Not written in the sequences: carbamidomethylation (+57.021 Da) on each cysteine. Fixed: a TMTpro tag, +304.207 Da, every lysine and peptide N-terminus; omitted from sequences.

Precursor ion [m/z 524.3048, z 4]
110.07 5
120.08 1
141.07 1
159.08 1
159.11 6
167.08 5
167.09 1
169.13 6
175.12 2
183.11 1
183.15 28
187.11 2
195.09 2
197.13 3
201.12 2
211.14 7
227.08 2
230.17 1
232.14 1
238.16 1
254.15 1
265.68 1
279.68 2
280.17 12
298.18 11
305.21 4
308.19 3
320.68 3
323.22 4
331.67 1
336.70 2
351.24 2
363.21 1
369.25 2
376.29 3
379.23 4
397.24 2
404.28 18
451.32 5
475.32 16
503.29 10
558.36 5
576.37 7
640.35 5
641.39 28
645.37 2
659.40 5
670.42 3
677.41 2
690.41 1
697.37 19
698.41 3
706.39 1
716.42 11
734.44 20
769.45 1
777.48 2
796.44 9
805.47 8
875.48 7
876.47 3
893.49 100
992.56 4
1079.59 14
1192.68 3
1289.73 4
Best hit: VATTGAPISVPVGHGTLGR
Match probability: 99%
Mods: only the fixed ones; Precursor error: -0.8 ppm; Share of listed intensity explained: 82%; Cleavages seen: 16 of 18; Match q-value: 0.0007; Measured neutral mass: 2093.190 Da; Stretches of unproven order: G15-L17
Interpreted peaks: imm. H = 110.07; int. TG-18 = 141.07; int. TG = 159.08; int. SV-28 = 159.11; int. GH-28 = 167.09; int. VP-28 = 169.13; y1 = 175.12; int. IS-18 = 183.11; int. PI-28 = 183.15; int. SV = 187.11; int. GH = 195.09; int. VP = 197.13; int. IS = 201.12; int. PI = 211.14; y2 = 232.14; int. PVG = 254.15; int. PIS-18 = 280.17; int. PIS = 298.18; cleaved tag = 305.21; y6^2 = 320.68; a1 = 376.29; int. PISV = 397.24; b1 = 404.28; b2 = 475.32; y5 = 503.29; b3-18 = 558.36; b3 = 576.37; y6 = 640.35; y13^2 = 645.37; b4-18 = 659.40; b4 = 677.41; y7 = 697.37; b5-18 = 716.42; b5 = 734.44; a6 = 777.48; y8 = 796.44; b6 = 805.47; y9-17 = 876.47; y9 = 893.49; y10 = 992.56; y11 = 1079.59; y12 = 1192.68; y13 = 1289.73

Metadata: The enzyme used for digestion was trypsin. MS used: Orbitrap Exploris 480. Where isotope peaks gave a fragment's charge, it was converted to its singly charged m/z.